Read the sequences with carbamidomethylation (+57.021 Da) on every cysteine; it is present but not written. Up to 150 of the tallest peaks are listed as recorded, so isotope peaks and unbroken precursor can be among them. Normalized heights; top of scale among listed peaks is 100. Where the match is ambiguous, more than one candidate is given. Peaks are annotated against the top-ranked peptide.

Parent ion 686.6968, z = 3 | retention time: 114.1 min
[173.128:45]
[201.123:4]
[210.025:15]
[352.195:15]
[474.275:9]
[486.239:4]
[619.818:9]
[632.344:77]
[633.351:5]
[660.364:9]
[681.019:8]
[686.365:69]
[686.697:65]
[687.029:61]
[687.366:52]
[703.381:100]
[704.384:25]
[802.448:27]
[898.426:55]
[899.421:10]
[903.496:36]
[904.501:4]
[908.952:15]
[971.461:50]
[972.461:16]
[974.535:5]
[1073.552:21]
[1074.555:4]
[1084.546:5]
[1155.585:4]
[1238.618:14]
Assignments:
474.275: y5
632.344: y7 +GT
703.381: y8 +A
352.195: y8++
802.448: y9 +V
903.496: y10 +T
974.535: y11 +A
908.952: y19++
971.461: b9
486.239: b9++
1084.546: b10 +L
1155.585: b11 +A
1238.618: b12-H2O
619.818: b12-H2O++
681.019: precursor-NH3+++
686.697: precursor+++
173.128: int(TV-CO)
201.123: int(TV)
633.351: y7 isotope
687.029: precursor+++ isotope
687.366: precursor+++ 2nd isotope
704.384: y8 isotope
904.501: y10 isotope
972.461: b9 isotope
Candidate peptides:
1. KLAEEN(deam)GIDLATVAGTGKGGR: likely
Neutral mass: 2057.069 Da

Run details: Origin (species): Pseudomonas putida KT2440. Sample conditions: strain: PaW85 (KT2440 isogenic); material: whole cells; genotype: wild type; medium: M9 glucose + casamino acids; time: mid-log phase. The proteins were cleaved with trypsin. Acquisition instrument: LTQ Orbitrap XL.